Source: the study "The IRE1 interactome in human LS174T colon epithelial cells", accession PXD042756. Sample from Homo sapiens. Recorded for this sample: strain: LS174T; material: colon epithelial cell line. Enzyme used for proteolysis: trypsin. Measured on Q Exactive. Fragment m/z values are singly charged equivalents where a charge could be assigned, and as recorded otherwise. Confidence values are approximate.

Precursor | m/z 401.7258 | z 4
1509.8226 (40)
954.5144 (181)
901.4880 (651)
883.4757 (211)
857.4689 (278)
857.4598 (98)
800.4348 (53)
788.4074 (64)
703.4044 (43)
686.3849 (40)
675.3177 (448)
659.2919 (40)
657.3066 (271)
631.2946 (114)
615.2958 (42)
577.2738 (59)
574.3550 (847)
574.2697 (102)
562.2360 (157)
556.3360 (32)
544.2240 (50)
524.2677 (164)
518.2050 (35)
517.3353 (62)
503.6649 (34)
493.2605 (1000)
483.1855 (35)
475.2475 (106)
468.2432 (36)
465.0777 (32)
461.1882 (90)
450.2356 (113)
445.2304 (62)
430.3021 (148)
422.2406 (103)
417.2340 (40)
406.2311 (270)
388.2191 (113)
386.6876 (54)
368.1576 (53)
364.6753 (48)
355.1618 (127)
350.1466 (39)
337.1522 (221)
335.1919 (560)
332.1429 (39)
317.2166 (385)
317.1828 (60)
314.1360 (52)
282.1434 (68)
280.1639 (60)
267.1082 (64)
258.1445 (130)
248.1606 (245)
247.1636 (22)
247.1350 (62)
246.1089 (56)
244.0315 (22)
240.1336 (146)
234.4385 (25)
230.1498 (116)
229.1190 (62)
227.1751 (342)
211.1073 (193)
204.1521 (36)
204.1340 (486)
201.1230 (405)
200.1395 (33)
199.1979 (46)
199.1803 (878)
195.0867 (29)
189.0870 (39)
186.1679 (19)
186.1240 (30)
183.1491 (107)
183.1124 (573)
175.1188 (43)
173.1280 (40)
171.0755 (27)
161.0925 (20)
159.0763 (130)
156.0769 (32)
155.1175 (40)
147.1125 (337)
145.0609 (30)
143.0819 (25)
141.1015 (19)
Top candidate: LLIGHHETPLSASTK
Confidence: confident
Formula: C71H118N20O22
Calculated mass: 1602.8730 Da
Precursor error: +0.7 ppm
Intensity explained: 41%
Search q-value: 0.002
From protein: Serine/threonine-protein kinase/endoribonuclease IRE1 (ERN1, O75460)
Position in protein: 360-374
Precursor neutral mass: 1602.874 Da
Cleavage: one end was not made by the enzyme
Order taken from the database: I3-E7, P9-L10
Identified fragments:
y1	147.1125
a2	199.1803
b2	227.1751
y2-H2O	230.1498
internal-SAS	246.1089
y5++	247.1350
y2	248.1606
y3-H2O	317.1828
y3	335.1919
internal-HET-H2O	350.1466
internal-HET	368.1576
y4-H2O	388.2191
y4	406.2311
internal-IGHH	445.2304
internal-GHHE	461.1882
y5-H2O	475.2475
y5	493.2605
y7	703.4044
b7	800.4348
b8-H2O	883.4757
b8	901.4880